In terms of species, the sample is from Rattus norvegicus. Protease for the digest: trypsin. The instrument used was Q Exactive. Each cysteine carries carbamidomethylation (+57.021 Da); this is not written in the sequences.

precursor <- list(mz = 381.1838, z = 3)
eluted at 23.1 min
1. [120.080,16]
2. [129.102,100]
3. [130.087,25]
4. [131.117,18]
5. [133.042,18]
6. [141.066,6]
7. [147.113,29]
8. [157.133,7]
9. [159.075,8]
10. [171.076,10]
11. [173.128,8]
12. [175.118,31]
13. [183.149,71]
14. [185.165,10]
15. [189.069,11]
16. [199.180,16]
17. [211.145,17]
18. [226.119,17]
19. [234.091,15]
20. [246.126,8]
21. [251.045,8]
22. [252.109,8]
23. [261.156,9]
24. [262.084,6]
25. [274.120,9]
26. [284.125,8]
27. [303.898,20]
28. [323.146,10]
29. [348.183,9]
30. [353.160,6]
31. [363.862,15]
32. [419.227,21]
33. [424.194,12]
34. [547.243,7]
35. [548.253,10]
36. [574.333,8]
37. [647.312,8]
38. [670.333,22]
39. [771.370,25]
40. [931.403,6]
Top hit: PLCTGGHASNK, probability 0.99
Mods: only the fixed ones; Mass error: -4.4 ppm; Intensity explained: 56%; Bond coverage: 7 of 10; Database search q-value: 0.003; Protein match: Ryanodine receptor 2 (Ryr2, B0LPN4); Organism: Rattus norvegicus; Neutral mass: 1140.530 Da
Peaks accounted for:
y1-H2O: 129.102
y1-NH3: 130.087
Imm-C(cam): 133.042
y1: 147.113
a2: 183.149
b2: 211.145
int. GGH: 252.109
y2: 261.156
int. GGHA: 323.146
y3: 348.183
b3-H2O: 353.160
y4: 419.227
y7: 670.333
y8: 771.370
y9: 931.403